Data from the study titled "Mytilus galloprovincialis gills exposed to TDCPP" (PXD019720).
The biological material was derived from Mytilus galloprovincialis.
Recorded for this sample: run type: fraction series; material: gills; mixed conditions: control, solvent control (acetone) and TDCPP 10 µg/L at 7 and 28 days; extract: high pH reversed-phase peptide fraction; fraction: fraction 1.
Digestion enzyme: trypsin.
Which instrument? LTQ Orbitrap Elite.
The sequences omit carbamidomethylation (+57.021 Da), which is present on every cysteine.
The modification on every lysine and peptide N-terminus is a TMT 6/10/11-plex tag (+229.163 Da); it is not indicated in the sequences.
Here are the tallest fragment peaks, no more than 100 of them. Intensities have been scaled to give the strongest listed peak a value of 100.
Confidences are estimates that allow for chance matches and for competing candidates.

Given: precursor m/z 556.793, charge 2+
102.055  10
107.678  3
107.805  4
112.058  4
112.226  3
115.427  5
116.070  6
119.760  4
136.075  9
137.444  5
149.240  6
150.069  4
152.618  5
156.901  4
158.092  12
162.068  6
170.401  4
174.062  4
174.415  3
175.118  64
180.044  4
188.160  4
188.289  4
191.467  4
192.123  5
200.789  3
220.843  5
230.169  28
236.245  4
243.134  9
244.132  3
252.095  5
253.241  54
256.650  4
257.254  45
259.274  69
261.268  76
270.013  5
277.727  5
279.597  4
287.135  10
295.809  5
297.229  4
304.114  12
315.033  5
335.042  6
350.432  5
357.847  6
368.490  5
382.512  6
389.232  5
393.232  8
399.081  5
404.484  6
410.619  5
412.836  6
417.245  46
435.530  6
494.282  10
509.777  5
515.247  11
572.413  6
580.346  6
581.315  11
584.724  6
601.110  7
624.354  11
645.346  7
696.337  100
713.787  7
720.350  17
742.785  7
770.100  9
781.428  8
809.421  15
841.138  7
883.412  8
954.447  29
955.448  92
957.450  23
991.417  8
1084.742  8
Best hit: YTSDLER
Probability correct: 95%
Mods: only the fixed ones
Share of listed intensity explained: 35%
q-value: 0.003
Order not shown by the fragments: none
Peak annotations:
696.337,b4
175.118,y1
417.245,y3
230.169,whole tag
720.350,y6
809.421,b5
158.092,y1-NH3
304.114,internal TSD
581.315,b3
515.247,y4-NH3
102.055,imm E
287.135,y2-NH3
494.282,b2
136.075,imm Y
393.232,b1
781.428,a5